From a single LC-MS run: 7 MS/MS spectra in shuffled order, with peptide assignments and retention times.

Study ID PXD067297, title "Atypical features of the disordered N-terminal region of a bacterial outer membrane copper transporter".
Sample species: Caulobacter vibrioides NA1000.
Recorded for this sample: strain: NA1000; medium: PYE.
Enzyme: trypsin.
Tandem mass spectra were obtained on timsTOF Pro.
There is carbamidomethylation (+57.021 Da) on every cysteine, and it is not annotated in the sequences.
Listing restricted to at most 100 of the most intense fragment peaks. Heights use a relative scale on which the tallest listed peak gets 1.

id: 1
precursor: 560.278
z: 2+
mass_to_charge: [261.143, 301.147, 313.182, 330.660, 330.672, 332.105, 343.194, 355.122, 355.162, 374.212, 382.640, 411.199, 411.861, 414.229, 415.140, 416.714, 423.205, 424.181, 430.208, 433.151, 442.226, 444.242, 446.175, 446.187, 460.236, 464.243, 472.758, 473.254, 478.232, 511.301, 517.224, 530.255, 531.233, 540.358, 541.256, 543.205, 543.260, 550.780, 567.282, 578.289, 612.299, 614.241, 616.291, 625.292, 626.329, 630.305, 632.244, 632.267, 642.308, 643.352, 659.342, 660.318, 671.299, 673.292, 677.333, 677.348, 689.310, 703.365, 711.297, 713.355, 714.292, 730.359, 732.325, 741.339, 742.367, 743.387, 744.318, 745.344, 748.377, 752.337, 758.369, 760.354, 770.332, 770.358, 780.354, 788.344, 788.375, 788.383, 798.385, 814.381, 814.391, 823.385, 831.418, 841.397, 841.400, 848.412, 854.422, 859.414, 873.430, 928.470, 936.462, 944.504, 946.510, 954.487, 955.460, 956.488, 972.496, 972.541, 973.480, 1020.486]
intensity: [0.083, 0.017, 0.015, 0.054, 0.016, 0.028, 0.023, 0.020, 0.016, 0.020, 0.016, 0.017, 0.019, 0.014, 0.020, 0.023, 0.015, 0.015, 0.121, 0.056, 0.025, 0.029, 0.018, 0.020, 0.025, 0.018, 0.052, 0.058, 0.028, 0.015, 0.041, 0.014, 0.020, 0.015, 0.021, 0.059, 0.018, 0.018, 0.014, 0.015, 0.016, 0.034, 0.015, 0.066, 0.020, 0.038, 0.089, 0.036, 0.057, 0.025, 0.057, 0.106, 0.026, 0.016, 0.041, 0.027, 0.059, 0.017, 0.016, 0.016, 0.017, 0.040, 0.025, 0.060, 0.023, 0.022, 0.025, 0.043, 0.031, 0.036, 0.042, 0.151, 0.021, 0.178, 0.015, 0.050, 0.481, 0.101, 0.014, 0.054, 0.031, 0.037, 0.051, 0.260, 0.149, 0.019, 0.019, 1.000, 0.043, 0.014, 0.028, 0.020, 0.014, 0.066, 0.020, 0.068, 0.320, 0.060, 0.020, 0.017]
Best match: VKDTDTQALE (99%)
Annotated peaks: 859.414 (b8), 788.375 (b7), 972.496 (b9), 770.358 (b7-H2O), 841.400 (b8-H2O), 430.208 (b8^2+), 660.318 (b6), 261.143 (y2), 954.487 (b9-H2O), 642.308 (b6-H2O), 433.151 (int(DTDT)), 330.660 (b6^2+), 831.418 (a8), 444.242 (b4), 478.232 (b9-NH3^2+), 332.105 (int(DTD)), 442.226 (y4-H2O), 460.236 (y4), 343.194 (b3), 541.256 (b5-H2O), 944.504 (a9), 955.460 (b9-NH3), 446.187 (int(TDTQ)), 301.147 (int(TQA)), 1020.486 (y9), 414.229 (int(TQAL))
Eluted at 17.5 min

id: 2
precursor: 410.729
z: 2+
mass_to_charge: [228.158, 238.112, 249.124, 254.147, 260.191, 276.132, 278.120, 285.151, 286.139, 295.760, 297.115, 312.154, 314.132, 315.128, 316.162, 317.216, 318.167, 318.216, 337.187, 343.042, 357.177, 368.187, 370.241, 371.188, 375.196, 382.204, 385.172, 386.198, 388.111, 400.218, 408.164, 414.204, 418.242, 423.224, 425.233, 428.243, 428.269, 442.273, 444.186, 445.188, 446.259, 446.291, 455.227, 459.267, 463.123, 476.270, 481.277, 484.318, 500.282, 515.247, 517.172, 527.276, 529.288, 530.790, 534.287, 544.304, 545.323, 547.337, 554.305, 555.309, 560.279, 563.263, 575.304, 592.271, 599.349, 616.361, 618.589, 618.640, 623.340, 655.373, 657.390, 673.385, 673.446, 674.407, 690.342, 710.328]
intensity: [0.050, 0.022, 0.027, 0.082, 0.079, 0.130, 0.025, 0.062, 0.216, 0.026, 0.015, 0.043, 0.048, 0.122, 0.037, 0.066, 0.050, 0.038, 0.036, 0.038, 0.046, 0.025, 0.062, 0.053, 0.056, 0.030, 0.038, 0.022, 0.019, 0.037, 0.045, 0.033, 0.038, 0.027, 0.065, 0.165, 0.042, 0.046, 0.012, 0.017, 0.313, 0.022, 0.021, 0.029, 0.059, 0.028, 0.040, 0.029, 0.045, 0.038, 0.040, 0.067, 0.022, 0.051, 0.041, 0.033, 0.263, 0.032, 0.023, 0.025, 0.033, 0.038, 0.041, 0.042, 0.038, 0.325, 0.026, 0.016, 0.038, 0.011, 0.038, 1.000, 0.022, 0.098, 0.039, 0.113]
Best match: FGAVEGLK (99%)
Annotated peaks: 673.385 (y7), 616.361 (y6), 446.259 (y4), 545.323 (y5), 286.139 (int(VEG)), 428.243 (y4-H2O), 276.132 (b3), 260.191 (y2), 317.216 (y3), 375.196 (b4), 357.177 (int(GAVE)), 599.349 (y6-NH3), 655.373 (y7-H2O)
Eluted at 25.4 min

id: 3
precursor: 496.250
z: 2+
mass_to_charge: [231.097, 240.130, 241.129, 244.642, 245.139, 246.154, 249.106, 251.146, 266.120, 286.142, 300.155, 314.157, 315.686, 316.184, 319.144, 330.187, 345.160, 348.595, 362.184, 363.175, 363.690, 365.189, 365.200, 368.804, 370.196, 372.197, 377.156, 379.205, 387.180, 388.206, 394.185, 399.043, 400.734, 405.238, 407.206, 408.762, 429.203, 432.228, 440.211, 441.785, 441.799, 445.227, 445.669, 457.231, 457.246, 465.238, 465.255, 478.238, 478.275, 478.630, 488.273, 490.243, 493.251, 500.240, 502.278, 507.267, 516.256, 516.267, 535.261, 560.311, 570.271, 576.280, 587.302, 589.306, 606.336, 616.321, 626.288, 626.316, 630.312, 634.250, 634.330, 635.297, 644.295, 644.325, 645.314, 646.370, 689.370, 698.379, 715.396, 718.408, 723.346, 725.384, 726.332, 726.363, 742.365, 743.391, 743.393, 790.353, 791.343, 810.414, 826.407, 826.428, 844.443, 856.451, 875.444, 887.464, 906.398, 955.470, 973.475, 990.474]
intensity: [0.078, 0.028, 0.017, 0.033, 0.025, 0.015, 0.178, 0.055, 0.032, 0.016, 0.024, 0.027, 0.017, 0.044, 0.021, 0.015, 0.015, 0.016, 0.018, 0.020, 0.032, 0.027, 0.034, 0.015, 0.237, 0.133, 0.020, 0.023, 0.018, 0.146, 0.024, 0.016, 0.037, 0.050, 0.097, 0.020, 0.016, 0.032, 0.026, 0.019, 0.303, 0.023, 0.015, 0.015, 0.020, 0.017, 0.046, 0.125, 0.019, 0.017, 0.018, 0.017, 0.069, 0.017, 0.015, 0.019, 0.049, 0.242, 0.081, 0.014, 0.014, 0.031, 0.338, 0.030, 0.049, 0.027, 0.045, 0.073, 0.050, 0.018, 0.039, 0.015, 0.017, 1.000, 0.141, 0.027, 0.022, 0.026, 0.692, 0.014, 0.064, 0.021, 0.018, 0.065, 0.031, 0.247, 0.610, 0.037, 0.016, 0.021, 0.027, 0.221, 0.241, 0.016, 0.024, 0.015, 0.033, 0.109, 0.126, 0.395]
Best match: HLHQAGVTE (99%)
Annotated peaks: 644.325 (b6), 715.396 (a7), 743.393 (b7), 587.302 (b5), 516.267 (b4), 844.443 (b8), 370.196 (b3-H2O), 826.428 (b8-H2O), 249.106 (y2), 388.206 (b3), 372.197 (b7^2+), 231.097 (y2-H2O), 626.316 (b6-H2O), 726.363 (b7-NH3), 723.346 (y7-H2O), 251.146 (b2), 363.690 (b7-NH3^2+), 314.157 (b6-NH3^2+), 379.205 (int(LHQ)), 725.384 (b7-H2O), 387.180 (y4-H2O), 488.273 (a4), 570.271 (b5-NH3)
Eluted at 13.7 min

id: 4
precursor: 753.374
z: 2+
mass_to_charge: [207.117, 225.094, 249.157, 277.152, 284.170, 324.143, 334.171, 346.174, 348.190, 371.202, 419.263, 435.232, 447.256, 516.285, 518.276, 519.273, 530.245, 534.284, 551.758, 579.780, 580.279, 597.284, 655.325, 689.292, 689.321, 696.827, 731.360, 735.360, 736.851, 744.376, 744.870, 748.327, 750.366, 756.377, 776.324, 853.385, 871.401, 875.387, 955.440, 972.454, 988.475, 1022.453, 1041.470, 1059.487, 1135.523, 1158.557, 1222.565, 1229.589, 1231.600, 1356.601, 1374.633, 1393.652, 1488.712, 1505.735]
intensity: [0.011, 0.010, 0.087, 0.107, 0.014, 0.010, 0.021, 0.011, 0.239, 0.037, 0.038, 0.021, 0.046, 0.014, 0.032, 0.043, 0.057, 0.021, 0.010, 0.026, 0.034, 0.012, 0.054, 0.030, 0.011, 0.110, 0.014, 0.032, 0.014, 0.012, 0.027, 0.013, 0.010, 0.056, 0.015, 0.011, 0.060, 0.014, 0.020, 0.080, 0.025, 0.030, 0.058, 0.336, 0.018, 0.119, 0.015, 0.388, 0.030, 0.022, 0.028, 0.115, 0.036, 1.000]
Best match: IYAVSTDTHFSHK (99%)
Annotated peaks: 1505.735 (p), 1229.589 (y11), 1059.487 (y9), 348.190 (b3), 1158.557 (y10), 696.827 (y12^2+), 277.152 (b2), 249.157 (a2), 972.454 (y8), 871.401 (y7), 1041.470 (y9-H2O), 530.245 (y9^2+), 756.377 (y6), 655.325 (y5), 447.256 (b4), 419.263 (a4), 371.202 (y3), 580.279 (y10^2+ 13C), 518.276 (y4), 1374.633 (y12-H2O), 744.870 (p-NH3^2+), 579.780 (y10^2+), 988.475 (b9), 534.284 (b5), 955.440 (y8-NH3), 1135.523 (b10), 1222.565 (b11), 284.170 (y2), 516.285 (b5-H2O), 744.376 (p-H2O^2+), 853.385 (y7-H2O), 750.366 (b7)
Eluted at 21.3 min

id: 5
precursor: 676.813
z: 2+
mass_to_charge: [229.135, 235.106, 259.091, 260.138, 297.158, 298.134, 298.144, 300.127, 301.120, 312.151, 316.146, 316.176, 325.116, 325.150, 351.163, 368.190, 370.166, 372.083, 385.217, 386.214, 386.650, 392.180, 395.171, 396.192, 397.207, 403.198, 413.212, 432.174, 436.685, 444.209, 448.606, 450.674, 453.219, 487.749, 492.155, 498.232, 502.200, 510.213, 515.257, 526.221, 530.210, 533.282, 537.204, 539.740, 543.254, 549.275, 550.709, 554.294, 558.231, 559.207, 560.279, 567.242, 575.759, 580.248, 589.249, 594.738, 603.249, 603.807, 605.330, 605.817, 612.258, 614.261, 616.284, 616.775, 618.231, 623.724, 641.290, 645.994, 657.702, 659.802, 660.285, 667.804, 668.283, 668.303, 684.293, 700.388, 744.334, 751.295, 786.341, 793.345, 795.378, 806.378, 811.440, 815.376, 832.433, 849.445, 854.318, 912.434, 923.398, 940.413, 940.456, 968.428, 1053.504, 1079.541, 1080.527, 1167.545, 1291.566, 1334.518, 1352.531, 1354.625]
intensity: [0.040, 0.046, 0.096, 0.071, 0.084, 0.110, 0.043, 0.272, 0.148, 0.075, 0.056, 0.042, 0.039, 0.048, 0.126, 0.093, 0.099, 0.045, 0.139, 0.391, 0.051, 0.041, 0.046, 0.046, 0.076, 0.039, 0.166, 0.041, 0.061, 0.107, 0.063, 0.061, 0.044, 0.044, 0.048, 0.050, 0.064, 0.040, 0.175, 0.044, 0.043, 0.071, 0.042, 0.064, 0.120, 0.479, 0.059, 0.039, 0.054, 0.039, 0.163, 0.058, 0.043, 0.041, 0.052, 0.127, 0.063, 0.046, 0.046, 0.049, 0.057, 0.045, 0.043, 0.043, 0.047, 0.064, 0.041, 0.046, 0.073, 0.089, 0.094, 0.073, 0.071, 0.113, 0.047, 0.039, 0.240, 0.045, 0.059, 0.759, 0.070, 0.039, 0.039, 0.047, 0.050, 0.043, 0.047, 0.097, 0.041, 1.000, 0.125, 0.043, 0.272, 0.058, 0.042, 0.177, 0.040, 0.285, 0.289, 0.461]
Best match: ANNLFDEYPNR (99%)
Annotated peaks: 940.413 (y7), 793.345 (y6), 549.275 (y4), 386.214 (y3), 300.127 (b3), 1053.504 (y8), 1167.545 (y9), 413.212 (b4), 560.279 (b5), 385.217 (a4), 543.254 (b5-NH3), 668.303 (p-NH3^2+), 667.804 (p-H2O^2+), 786.341 (b7-H2O), 396.192 (b4-NH3), 575.759 (y9-NH3^2+), 641.290 (y10^2+), 923.398 (y7-NH3)
Eluted at 29.0 min

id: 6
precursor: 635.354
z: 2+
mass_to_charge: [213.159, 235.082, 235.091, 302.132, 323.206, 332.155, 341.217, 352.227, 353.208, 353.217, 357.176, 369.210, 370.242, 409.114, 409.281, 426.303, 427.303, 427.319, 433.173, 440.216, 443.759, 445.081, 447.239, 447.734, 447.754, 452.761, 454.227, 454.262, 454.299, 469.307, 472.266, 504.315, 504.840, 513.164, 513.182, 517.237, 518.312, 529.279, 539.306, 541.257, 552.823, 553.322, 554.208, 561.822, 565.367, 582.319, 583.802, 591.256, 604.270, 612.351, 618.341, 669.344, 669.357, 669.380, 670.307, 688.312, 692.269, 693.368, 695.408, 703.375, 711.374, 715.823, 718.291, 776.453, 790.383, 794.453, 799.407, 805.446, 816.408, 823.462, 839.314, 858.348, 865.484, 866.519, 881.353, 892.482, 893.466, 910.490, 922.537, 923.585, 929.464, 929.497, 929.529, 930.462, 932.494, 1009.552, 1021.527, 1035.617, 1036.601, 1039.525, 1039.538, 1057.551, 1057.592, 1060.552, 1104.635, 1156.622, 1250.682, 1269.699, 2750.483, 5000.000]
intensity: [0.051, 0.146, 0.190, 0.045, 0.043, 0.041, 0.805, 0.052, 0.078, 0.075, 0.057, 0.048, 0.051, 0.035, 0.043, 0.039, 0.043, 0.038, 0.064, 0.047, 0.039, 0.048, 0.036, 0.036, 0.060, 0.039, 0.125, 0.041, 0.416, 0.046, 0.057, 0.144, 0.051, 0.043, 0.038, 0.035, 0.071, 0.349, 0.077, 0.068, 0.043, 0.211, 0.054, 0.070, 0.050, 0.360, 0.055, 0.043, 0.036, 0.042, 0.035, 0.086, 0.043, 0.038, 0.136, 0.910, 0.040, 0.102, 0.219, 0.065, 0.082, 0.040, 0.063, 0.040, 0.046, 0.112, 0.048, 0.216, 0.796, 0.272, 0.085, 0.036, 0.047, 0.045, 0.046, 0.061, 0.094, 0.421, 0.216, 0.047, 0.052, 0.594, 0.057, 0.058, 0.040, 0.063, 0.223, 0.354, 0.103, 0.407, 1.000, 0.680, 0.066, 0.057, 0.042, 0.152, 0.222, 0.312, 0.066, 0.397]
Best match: LVQIKPGEGISE (99%)
Annotated peaks: 1039.538 (y10-H2O), 688.312 (y7), 341.217 (b3), 816.408 (y8), 1057.551 (y10), 929.497 (y9), 454.299 (b4), 1035.617 (b10), 529.279 (y10^2+), 1269.699 (p), 922.537 (b9), 553.322 (b11-NH3^2+), 235.091 (y2), 1156.622 (y11), 670.307 (y7-H2O), 454.227 (int(PGEGI)), 518.312 (b10^2+), 561.822 (b11^2+), 541.257 (int(PGEGIS)), 357.176 (int(GEGI)), 213.159 (b2), 370.242 (int(QIK)), 565.367 (b5-NH3), 323.206 (b3-H2O), 552.823 (b11-H2O^2+), 591.256 (y6), 1104.635 (b11-H2O), 426.303 (a4), 452.761 (b9-H2O^2+)
Eluted at 28.5 min

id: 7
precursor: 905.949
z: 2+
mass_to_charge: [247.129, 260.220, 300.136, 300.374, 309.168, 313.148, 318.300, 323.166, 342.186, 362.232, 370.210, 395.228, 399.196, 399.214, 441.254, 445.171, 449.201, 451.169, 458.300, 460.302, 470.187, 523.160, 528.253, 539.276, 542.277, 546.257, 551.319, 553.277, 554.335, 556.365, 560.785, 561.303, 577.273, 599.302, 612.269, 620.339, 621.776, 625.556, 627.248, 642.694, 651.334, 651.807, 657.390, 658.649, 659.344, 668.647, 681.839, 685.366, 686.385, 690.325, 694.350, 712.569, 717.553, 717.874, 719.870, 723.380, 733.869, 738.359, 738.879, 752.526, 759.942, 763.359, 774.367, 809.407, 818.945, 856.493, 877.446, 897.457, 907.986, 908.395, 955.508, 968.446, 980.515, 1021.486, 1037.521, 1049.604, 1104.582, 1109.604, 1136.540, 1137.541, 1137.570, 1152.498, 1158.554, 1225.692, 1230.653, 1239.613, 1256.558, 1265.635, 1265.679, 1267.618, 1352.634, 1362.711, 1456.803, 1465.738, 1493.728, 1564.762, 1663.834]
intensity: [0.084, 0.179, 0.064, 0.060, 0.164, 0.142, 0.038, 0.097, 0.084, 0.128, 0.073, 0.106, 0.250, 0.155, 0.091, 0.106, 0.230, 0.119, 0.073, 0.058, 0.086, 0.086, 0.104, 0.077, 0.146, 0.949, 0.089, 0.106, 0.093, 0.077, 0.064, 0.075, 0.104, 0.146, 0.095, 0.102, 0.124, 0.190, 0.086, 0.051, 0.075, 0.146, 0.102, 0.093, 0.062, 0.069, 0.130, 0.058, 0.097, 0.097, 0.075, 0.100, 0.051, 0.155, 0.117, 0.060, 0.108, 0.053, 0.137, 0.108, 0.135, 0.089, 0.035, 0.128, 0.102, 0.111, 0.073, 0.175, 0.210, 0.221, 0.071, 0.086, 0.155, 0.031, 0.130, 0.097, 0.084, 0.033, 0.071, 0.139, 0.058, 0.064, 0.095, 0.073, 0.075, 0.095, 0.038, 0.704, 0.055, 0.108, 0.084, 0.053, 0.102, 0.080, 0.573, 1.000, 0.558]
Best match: MPIVMITGHGDIPMAVE (99%)
Annotated peaks: 1564.762 (b15), 546.257 (y5), 1265.635 (b12), 1493.728 (b14), 1663.834 (b16), 449.201 (y4), 980.515 (b9), 681.839 (b13^2+), 1037.521 (b10), 528.253 (y5-H2O), 1239.613 (y12), 554.335 (int(PIVMI)), 441.254 (b4), 968.446 (y9), 247.129 (y2), 342.186 (b3), 1352.634 (y13-H2O), 1465.738 (a14), 300.136 (int(PMA)), 659.344 (y6), 685.366 (b6), 738.359 (b14-H2O^2+), 1362.711 (b13), 774.367 (y7)
Eluted at 51.8 min